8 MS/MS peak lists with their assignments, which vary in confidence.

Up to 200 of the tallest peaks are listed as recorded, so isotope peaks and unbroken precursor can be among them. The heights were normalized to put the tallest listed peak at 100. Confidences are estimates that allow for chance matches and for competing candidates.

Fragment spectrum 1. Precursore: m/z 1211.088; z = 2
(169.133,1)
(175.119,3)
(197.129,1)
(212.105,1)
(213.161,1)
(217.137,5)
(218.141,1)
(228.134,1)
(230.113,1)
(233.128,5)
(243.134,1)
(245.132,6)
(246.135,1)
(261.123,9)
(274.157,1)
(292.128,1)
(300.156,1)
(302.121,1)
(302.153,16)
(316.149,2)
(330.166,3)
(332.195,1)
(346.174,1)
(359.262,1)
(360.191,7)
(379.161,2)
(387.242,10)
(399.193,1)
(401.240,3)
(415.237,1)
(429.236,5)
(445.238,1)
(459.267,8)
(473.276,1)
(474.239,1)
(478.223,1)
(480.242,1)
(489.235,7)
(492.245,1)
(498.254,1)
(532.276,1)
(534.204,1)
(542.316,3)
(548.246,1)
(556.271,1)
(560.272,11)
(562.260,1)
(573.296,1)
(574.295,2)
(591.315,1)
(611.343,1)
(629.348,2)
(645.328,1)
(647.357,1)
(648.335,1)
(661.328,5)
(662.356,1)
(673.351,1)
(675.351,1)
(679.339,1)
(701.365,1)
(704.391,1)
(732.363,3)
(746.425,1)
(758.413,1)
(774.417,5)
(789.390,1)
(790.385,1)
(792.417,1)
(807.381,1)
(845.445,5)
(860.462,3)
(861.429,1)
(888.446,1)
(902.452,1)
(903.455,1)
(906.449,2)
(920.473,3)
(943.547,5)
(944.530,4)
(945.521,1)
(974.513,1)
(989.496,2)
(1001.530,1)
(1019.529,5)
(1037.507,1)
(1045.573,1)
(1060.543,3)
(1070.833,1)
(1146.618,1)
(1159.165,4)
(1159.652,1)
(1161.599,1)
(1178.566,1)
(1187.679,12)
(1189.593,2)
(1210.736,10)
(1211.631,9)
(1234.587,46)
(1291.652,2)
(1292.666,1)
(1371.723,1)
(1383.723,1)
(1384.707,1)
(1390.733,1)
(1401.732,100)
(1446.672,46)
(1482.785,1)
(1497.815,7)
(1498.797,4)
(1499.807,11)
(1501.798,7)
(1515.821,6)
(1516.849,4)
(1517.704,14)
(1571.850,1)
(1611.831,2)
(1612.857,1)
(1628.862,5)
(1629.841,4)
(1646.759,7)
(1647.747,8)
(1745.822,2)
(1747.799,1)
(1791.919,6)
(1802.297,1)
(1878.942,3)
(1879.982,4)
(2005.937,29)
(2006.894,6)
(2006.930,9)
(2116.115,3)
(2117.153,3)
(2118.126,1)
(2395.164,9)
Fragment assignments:
mz,ion
359.262,y3
860.462,y8
989.496,y9
1060.543,y10
1189.593,y11
1446.672,y13
1517.704,y14
1646.759,y15
1745.822,y16
2005.937,y18
245.132,b2
302.153,b3
415.237,b4
675.351,b6
774.417,b7
903.455,b8
974.513,b9
217.137,a2
274.157,a3
387.242,a4
647.357,a6
746.425,a7
300.156,VEA internal
360.191,PYV internal
473.276,IPYV internal
489.235,PYVE internal
560.272,PYVEA internal
218.141,a2 M+1
246.135,b2 M+1
2006.930,y18 M+1
Sequence: LMGIPYVEAPC[Carbamidomethyl]EAEAQC[Carbamidomethyl]AALVK isolated at M+1 (prob. 0.99)
Order not shown by the fragments: L1-M2, P5-Y6, P10-C11, A15-A19, L20-K22

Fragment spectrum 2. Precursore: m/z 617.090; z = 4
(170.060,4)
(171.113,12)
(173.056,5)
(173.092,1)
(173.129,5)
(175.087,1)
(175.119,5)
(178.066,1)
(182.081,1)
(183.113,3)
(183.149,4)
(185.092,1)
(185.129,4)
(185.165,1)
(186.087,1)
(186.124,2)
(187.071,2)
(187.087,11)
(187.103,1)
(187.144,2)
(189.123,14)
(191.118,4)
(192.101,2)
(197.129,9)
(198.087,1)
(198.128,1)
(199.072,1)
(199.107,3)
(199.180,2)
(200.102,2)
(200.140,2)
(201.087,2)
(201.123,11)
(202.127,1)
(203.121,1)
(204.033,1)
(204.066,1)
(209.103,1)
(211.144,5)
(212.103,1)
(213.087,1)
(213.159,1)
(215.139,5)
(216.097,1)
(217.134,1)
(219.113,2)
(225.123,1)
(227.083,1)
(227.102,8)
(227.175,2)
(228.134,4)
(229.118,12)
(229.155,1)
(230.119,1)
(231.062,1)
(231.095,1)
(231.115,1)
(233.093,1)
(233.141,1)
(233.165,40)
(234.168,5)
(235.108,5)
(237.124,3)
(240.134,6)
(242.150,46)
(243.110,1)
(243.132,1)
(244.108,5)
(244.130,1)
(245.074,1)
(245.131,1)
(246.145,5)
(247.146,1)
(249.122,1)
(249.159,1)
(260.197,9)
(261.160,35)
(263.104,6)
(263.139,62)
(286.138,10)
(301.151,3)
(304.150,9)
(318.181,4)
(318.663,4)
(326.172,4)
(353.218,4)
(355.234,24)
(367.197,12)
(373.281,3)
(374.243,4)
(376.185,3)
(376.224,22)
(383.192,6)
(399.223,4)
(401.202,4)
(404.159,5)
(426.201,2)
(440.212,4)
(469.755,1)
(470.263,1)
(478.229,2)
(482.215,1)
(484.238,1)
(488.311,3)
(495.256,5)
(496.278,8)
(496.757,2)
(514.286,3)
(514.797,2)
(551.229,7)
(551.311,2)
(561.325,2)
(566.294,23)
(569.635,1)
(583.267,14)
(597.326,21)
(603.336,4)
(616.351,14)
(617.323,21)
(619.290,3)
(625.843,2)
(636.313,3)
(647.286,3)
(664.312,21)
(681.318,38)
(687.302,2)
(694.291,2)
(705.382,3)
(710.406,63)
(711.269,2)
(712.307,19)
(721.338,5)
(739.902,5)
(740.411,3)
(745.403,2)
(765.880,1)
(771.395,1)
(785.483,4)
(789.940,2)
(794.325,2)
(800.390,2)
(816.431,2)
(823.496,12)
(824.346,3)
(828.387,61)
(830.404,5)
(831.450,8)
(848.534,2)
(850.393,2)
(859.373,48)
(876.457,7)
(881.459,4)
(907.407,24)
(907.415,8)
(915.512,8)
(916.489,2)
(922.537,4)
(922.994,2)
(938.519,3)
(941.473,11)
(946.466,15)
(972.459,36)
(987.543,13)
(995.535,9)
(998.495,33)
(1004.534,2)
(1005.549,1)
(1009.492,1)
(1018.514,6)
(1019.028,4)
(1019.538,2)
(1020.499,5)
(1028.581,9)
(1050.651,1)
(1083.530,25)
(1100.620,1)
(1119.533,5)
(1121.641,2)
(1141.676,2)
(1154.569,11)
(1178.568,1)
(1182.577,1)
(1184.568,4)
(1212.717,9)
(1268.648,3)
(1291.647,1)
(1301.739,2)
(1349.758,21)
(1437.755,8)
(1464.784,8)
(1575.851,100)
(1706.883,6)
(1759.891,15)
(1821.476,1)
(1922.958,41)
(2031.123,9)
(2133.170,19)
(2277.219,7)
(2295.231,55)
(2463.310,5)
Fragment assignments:
mz,ion
260.197,y2
373.281,y3
187.144,y3^2+
488.311,y4
603.336,y5
831.450,y7
946.466,y8
1083.530,y9
1154.569,y10
1437.755,y13
2031.123,y18
2295.231,y20
171.113,b2
915.512,b8
1028.581,b9
514.797,b9^2+
2277.219,y20-18
922.994,b17-18^2+
Sequence: GLYTNRPIIGILAHDIDDDIIK (prob. 0.90)
Termini: one end was not made by the enzyme; Order not shown by the fragments: G1-L2, Y3-T4, N5-I8, G10-L12, I16-D17, I21-K22

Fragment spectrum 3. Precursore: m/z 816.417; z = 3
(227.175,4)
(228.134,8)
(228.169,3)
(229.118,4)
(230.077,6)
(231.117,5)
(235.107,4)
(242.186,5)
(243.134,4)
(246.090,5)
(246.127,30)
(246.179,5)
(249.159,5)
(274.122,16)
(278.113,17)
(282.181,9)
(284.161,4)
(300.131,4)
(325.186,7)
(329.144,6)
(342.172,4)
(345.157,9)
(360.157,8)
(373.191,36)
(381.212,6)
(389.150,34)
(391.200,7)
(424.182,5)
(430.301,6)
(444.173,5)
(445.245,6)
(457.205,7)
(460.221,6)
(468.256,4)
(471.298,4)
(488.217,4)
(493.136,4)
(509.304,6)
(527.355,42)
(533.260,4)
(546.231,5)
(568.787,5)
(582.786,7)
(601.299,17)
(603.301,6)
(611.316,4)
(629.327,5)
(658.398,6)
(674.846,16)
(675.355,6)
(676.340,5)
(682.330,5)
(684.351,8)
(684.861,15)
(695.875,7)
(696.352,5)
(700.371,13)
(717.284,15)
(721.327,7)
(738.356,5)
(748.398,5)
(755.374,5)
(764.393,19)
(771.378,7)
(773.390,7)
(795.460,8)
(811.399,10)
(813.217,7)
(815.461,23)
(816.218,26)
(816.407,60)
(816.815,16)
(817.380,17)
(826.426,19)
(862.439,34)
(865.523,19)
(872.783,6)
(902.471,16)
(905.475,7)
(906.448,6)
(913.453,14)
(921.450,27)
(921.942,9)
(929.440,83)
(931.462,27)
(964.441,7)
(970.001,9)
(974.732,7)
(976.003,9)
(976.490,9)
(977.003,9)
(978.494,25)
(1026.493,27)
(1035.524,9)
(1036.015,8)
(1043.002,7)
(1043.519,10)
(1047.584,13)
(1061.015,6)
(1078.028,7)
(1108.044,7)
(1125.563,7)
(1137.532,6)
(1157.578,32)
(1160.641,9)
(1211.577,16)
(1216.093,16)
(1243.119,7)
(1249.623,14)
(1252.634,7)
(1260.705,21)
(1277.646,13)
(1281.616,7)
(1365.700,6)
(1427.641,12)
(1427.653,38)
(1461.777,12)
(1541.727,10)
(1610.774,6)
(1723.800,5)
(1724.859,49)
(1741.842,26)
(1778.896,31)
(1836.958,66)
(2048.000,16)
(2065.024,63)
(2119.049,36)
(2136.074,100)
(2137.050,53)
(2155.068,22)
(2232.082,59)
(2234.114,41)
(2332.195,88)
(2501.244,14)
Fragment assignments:
mz,ion
430.301,y4
527.355,y5
658.398,y6
795.460,y7
862.439,y15^2+
1836.958,y16
976.003,y17^2+
2065.024,y18
2136.074,y19
2332.195,y21
242.186,y2-18
2048.000,y18-17
2119.049,y19-17
284.161,a3
300.131,ANN internal
457.205,NLND internal
Sequence: DPVANNLNDIDDVEKHMPGLIK (prob. 0.70)

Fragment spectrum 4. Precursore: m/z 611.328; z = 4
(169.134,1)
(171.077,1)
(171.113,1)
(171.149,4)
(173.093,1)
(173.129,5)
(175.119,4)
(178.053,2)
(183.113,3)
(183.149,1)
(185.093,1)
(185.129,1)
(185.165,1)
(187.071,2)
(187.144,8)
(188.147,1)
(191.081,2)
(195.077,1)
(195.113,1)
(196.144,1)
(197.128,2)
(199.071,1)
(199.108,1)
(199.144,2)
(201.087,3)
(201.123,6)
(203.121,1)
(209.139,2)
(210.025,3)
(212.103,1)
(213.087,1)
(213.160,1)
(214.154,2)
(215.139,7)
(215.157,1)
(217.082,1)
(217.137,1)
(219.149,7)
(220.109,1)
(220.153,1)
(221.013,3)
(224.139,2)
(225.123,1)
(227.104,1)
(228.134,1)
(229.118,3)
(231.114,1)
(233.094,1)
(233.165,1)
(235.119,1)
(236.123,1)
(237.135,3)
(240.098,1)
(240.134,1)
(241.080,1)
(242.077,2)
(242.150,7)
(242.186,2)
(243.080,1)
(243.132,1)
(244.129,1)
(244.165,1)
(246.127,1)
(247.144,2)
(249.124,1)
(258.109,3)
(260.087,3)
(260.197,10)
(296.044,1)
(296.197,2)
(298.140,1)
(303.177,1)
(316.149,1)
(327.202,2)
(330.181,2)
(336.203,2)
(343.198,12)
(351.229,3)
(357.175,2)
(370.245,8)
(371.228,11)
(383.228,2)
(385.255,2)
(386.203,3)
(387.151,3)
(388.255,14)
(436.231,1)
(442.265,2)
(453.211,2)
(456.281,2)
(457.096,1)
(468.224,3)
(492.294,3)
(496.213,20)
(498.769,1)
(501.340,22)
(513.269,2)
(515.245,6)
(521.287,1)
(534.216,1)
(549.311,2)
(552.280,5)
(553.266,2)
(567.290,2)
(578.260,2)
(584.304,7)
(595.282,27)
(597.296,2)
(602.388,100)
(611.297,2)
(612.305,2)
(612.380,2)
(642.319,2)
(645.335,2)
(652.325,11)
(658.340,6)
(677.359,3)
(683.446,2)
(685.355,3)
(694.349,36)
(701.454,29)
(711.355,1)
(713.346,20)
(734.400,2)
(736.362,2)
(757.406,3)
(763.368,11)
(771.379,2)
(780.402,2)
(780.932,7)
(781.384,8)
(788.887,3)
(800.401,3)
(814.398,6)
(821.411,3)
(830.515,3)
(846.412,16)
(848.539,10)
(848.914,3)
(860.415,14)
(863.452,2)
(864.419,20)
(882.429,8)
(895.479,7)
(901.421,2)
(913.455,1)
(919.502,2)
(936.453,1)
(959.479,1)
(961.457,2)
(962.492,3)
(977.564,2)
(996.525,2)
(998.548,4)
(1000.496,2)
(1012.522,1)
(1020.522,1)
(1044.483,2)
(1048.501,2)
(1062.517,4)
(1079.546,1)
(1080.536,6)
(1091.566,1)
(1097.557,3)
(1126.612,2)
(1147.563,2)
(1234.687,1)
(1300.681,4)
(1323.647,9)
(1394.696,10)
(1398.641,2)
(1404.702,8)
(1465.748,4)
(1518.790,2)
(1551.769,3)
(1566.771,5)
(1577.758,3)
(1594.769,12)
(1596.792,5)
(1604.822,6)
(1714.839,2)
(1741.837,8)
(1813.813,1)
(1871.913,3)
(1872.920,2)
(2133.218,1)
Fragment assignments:
mz,ion
260.197,y2
388.255,y3
501.340,y4
602.388,y5
701.454,y6
351.229,y6^2+
977.564,y8
780.932,y14^2+
260.087,b2
496.213,b4
595.282,b5
298.140,b5^2+
694.349,b6
781.384,b7
882.429,b8
1080.536,b10
1323.647,b12
1394.696,b13
1594.769,b15
1741.837,b16
242.186,y2-18
370.245,y3-18
371.228,y3-17
683.446,y6-18
830.515,y7-18
242.077,b2-18
763.368,b7-18
864.419,b8-18
1062.517,b10-18
1577.758,b15-17
788.887,b15-18^2+
567.290,a5
1566.771,a15
171.113,TP-28 internal
171.149,VV-28 internal
173.093,AE-28 internal
173.129,VT-28 internal
183.113,VT-18 internal
187.071,DA internal
187.144,TI-28 internal
197.128,TI-18 internal
199.108,TP internal
199.144,VV internal
201.087,AE internal
201.123,VT internal
209.139,VH-28 internal
214.154,IQ-28 internal
215.139,TI internal
219.149,FV-28 internal
229.118,EV internal
237.135,VH internal
242.150,IQ internal
244.129,KD internal
247.144,FV internal
258.109,DAA internal
327.202,PTK internal
336.203,VHV internal
343.198,TIQ internal
386.203,KDAA internal
387.151,DAAE internal
442.265,VTIQ internal
456.281,TIQL internal
513.269,PTKDA internal
584.304,PTKDAA internal
188.147,TI-28 internal M+1
215.157,IQ-28 internal M+1
220.153,FV-28 internal M+1
243.080,b2-18 M+1
Sequence: [Carbamyl]-SEVHVVSTPTKDAAEFVTIQLK (prob. 0.90)
Order not shown by the fragments: S1-E2, V3-H4, P9-T10, K11-D12, L21-K22

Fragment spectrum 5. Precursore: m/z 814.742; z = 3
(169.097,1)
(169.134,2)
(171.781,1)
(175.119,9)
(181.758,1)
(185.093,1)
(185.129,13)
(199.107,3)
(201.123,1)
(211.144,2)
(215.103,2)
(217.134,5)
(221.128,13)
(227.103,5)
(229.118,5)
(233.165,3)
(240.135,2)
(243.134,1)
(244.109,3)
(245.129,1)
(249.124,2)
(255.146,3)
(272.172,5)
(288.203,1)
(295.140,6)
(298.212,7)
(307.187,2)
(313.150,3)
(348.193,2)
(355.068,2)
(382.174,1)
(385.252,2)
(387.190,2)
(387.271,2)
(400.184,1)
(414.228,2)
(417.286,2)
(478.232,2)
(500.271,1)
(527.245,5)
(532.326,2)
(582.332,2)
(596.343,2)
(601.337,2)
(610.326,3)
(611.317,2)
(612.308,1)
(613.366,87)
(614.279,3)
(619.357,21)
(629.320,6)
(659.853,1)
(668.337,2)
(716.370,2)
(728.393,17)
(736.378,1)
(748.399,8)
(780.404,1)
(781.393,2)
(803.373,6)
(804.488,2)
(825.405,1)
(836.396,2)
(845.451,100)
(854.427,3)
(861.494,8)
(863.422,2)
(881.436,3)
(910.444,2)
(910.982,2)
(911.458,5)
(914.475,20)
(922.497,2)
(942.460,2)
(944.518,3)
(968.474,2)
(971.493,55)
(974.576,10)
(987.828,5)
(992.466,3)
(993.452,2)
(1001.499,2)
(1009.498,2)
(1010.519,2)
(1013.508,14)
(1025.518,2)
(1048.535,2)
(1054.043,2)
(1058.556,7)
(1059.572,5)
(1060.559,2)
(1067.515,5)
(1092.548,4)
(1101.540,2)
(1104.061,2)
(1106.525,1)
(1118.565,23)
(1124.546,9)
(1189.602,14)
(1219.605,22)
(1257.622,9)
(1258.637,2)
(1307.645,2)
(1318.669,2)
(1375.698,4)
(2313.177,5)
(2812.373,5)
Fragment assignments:
mz,ion
175.119,y1
387.271,y3
613.366,y5
307.187,y5^2+
728.393,y6
914.475,y7
971.493,y8
1118.565,y9
1219.605,y10
1318.669,y11
1375.698,y12
781.393,y13^2+
215.103,b2
527.245,b5
614.279,b6
881.436,b9
1067.515,b10
1124.546,b11
596.343,y5-17
1101.540,y9-17
1013.508,y18-18^2+
863.422,b9-18
1106.525,b11-18
185.093,PS internal
199.107,PE-28 internal
201.123,VT internal
211.144,PL internal
221.128,TF-28 internal
227.103,PE internal
243.134,EL internal
244.109,GW internal
249.124,TF internal
295.140,PSQ-18 internal
313.150,PSQ internal
348.193,VTF internal
400.184,PSQS internal
Sequence: VDPSQSPLGWGVTFGWDPELVR (prob. 0.99)
Termini: one end was not made by the enzyme; Order not shown by the fragments: V1-D2, P3-Q5, P7-G9, P18-E19, L20-V21

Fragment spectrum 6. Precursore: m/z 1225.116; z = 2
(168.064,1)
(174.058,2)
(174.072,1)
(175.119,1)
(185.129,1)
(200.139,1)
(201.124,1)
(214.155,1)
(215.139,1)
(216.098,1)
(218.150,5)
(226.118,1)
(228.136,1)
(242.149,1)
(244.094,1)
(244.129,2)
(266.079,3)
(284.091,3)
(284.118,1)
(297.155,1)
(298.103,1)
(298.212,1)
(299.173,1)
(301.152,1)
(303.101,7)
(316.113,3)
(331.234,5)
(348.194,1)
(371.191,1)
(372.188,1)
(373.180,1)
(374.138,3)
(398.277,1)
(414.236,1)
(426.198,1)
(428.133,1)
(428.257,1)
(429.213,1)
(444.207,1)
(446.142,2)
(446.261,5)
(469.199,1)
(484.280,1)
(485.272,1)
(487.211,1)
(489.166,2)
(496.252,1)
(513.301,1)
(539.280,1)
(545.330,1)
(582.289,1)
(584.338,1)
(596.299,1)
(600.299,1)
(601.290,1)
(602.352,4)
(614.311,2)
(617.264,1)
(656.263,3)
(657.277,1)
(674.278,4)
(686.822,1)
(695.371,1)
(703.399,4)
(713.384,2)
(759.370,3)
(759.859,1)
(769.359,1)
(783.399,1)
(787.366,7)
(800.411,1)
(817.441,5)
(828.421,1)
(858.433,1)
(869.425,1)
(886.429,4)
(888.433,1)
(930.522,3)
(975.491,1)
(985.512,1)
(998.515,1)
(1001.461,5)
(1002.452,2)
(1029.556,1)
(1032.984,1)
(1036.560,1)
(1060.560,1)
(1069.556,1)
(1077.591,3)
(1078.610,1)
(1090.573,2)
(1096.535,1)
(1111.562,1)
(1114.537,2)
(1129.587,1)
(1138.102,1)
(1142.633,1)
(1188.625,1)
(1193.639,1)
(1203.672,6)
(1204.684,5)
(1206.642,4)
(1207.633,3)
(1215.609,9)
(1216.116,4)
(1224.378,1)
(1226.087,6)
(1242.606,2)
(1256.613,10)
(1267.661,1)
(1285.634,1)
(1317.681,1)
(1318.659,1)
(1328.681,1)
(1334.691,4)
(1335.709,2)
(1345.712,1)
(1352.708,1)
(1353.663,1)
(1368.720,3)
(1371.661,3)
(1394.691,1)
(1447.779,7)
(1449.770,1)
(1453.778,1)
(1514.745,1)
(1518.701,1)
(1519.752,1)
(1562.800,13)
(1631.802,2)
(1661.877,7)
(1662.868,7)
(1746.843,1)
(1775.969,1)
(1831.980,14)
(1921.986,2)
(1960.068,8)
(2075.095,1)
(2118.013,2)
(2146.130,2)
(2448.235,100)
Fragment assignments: no assignments
Sequence: not identified

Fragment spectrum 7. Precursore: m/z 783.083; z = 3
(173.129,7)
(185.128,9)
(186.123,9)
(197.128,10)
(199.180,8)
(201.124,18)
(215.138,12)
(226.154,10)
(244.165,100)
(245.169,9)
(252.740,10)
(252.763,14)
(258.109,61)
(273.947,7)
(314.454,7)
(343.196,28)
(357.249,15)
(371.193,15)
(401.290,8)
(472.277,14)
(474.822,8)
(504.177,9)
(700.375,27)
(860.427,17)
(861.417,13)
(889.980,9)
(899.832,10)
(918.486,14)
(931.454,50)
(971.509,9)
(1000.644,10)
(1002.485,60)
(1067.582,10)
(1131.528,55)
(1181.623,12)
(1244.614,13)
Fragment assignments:
mz,ion
244.165,y2
357.249,y3
472.277,y4
700.375,y6
860.427,y7
931.454,y8
1002.485,y9
1131.528,y10
1244.614,y11
258.109,b3
371.193,b4
226.154,y2-18
971.509,b10-18
343.196,a4
173.129,SL-28 internal
197.128,IT-18 internal
201.124,SL internal
215.138,IT internal
504.177,C[Carbamidomethyl]DLD internal
245.169,y2 M+1
Sequence: AADIFSLGITLLEAAC[Carbamidomethyl]DLDLPK isolated at M+1 (prob. 0.99)
Order not shown by the fragments: A1-D3, F5-L11, D17-L18, P21-K22

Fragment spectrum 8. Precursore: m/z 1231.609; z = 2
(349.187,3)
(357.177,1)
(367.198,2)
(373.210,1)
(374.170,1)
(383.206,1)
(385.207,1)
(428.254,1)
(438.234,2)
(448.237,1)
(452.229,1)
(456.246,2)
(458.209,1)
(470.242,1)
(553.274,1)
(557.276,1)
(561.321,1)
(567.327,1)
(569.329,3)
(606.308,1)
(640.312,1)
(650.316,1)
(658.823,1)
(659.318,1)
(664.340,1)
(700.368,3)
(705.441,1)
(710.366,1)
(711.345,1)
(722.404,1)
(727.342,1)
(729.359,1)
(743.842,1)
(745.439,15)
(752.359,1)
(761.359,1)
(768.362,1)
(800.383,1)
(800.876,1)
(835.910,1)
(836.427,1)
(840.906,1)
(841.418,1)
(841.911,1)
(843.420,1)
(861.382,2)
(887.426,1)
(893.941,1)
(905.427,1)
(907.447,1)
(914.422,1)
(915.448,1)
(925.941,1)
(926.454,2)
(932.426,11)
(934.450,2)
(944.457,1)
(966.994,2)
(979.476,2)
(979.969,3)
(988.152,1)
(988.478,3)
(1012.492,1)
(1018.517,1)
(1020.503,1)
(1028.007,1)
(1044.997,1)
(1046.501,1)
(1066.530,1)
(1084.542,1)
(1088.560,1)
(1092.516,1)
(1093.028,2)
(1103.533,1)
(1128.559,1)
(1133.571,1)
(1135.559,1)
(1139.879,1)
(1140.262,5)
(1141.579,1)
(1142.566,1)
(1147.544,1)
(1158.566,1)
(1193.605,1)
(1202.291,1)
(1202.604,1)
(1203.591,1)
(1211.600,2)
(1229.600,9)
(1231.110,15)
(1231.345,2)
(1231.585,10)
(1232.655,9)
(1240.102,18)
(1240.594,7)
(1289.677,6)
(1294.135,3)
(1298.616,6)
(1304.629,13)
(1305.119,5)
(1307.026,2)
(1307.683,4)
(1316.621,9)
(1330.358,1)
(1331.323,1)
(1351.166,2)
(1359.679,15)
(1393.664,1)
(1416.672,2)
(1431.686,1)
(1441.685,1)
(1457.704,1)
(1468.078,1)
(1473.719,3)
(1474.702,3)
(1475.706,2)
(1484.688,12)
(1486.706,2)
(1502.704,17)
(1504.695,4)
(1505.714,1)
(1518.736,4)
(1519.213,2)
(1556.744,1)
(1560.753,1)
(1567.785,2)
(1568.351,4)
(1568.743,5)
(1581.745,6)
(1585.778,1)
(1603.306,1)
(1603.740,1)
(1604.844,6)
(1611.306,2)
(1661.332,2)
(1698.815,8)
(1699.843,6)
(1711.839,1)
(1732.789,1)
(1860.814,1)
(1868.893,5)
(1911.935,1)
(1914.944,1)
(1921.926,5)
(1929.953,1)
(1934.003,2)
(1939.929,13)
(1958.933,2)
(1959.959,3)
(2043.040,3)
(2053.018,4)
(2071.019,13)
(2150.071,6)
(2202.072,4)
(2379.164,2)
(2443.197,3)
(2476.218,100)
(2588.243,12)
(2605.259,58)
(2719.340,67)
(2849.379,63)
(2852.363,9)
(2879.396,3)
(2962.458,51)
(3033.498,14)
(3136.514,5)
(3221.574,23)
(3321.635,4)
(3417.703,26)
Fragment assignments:
mz,ion
357.177,b3
861.382,b7
932.426,b8
1229.600,b11
1316.621,b12
658.823,b12^2+
1502.704,b13
800.383,b14^2+
1698.815,b15
979.476,b18^2+
2071.019,b19
2202.072,b20
374.170,y3-18
1128.559,y10-18
914.422,b8-18
1211.600,b11-18
1298.616,b12-18
1484.688,b13-18
1581.745,b14-18
840.906,b15-18^2+
841.418,b15-17^2+
1868.893,b17-18
1939.929,b18-18
2053.018,b19-18
1092.516,b20-18^2+
1093.028,b20-17^2+
1474.702,a13
2043.040,a19
979.969,b18^2+ M+1
1475.706,a13 M+1
Sequence: LQDYGFHAPTVSWPVSTALMIE (prob. 0.90)
Termini: one end was not made by the enzyme; Order not shown by the fragments: L1-D3, Y4-H7, P9-V11, S16-A18, I21-E22

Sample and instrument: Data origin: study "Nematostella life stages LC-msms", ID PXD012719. The sample comes from Nematostella vectensis. The proteins were cleaved with trypsin. Source instrument: Q Exactive. Where isotope peaks gave a fragment's charge, it was converted to its singly charged m/z.